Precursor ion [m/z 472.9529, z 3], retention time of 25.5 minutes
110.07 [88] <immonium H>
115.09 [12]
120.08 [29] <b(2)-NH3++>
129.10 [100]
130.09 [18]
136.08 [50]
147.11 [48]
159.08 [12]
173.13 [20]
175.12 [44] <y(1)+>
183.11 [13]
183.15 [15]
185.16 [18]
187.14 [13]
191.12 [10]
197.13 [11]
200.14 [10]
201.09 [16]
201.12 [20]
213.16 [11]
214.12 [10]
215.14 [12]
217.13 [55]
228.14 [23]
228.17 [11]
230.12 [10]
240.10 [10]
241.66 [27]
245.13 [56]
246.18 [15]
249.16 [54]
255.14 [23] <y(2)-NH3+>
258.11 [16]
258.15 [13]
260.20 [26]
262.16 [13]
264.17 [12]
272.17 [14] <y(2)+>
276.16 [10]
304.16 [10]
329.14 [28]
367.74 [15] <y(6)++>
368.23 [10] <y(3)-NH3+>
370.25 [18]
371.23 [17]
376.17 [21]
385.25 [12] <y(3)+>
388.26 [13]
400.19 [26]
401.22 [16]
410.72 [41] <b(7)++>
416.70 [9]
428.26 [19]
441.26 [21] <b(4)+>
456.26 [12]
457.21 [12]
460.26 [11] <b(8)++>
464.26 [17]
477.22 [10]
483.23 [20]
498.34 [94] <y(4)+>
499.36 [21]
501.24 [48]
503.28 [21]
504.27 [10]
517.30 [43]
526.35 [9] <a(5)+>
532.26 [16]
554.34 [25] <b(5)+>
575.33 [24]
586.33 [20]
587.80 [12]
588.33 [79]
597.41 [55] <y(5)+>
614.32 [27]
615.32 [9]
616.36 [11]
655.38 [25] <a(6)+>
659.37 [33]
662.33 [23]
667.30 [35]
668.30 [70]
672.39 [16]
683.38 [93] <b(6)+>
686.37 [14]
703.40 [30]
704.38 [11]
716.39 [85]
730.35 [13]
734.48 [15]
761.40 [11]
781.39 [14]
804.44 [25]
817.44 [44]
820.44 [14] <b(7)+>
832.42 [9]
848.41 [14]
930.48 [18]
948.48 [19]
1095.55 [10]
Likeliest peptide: RVNAIEHVIIPR
Reliability: confident
Modifications: none
Matched intensity: 25%
Cleavages seen: 8 of 11
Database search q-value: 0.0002
Residues whose order the peaks leave open: R1-A4
Likely also present: VKPFMTGAAEQIK [z=3] - 147.11 = y(1)+ | 260.20 = y(2)+ | 388.26 = y(3)+ | 517.30 = y(4)+ | 588.33 = y(5)+ | 659.37 = y(6)+ | 704.38 = b(6)+ | 716.39 = y(7)+ | 761.40 = b(7)+ | 817.44 = y(8)+ | 948.48 = y(9)+ | 1095.55 = y(10)+

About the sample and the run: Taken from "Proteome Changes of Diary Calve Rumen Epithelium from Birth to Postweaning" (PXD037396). The biological source of the sample is Bos taurus. The sample: strain: Holstein; material: rumen epithelium. Proteins were digested with trypsin. Fragment spectra were generated by HCD and measured on Q Exactive HF.